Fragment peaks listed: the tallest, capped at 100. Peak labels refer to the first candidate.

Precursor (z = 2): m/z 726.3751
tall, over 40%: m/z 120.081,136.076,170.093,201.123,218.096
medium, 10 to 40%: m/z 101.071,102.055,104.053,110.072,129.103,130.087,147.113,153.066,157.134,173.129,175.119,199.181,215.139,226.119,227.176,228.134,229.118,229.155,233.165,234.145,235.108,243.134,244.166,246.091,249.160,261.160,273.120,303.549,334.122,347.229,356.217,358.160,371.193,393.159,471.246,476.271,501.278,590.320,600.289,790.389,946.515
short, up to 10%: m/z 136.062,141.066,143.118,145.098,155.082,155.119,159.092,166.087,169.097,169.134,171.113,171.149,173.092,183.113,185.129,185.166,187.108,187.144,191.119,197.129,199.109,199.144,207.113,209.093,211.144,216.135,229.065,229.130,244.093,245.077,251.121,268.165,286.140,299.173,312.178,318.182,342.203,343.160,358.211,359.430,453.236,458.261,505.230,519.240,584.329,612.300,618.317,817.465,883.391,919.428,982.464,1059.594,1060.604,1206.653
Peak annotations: 102.06: imm(E), 104.05: imm(M), 120.08: imm(F), 129.10: y1-H2O, 130.09: y1-NH3, 147.11: y1, 216.14: y2-H2O, 218.10: a2, 229.07: b2-NH3, 234.15: y2, 246.09: b2, 342.20: internal DLI, 347.23: y3, 356.22: internal LIE, 358.16: internal LED, 393.16: b3, 458.26: y4-H2O, 471.25: internal LEDL, 476.27: y4, 505.23: internal FLED, 817.47: y7, 946.52: y8, 1059.59: y9, 1060.60: y9 13C, 1206.65: y10
Putative peptide: NMFLEDLIELSK
Confidence in the match: very high
Molecular formula: C65H106N14O21S
Calculated monoisotopic mass: 1450.7378 Da
Precursor error: -1.5 ppm
Share of listed intensity explained: 35%
Bonds covered: 8 of 11
Residues whose order the peaks leave open: N1-M2, D6-I8

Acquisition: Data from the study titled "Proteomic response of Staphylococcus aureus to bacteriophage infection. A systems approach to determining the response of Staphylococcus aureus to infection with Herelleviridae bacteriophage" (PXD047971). The sample is from Staphylococcus aureus. The sample: strain: SA191REV (sequence type 239); material: cells; medium: LB. Proteins were cut into peptides with trypsin. Analysis was carried out on Q Exactive HF.